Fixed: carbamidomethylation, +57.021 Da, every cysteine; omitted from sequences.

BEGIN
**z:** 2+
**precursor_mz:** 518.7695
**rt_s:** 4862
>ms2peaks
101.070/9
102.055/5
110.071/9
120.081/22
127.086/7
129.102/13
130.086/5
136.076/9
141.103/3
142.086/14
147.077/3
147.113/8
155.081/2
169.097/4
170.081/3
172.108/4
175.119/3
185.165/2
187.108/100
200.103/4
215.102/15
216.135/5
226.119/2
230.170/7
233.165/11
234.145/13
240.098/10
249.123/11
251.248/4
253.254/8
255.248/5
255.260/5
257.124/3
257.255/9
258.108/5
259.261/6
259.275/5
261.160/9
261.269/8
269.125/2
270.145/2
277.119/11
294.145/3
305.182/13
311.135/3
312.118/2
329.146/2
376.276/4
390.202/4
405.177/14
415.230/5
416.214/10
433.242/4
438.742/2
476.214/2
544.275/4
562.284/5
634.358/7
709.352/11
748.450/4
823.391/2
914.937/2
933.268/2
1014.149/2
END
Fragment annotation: 101.070 -> imm(Q) | 102.055 -> imm(E) | 120.081 -> imm(F) | 129.102 -> y1-H2O | 130.086 -> y1-NH3 | 147.113 -> y1 | 172.108 -> internal-QA-CO | 187.108 -> a2 | 200.103 -> internal-QA | 215.102 -> b2 | 216.135 -> y2-H2O | 233.165 -> internal-IF-CO | 234.145 -> y2 | 240.098 -> internal-EQ-H2O | 249.123 -> internal-FE-CO | 258.108 -> internal-EQ | 261.160 -> internal-IF | 277.119 -> internal-FE | 305.182 -> y3 | 311.135 -> internal-EQA-H2O | 329.146 -> internal-EQA | 390.202 -> internal-IFE | 405.177 -> internal-FEQ | 415.230 -> y4-H2O | 416.214 -> y4-NH3 | 433.242 -> y4 | 476.214 -> internal-FEQA | 544.275 -> y5-H2O | 562.284 -> y5 | 709.352 -> y6
Sequence: DVIFEQASK, 99%
Molecular formula: C46H73N11O16
Intensity explained: 68%
Bond coverage: 7 of 8
Precursor neutral mass: 1035.524 Da
Order taken from the database: D1-V2

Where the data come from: Species of origin: Mytilus galloprovincialis. Sample details: run type: fraction series; material: hemocytes; tmt mix: 5 control and 5 Vibrio splendidus infected pools; fraction: high pH fraction 1. Cleavage enzyme: trypsin. Mass spectrometer: LTQ Orbitrap Elite.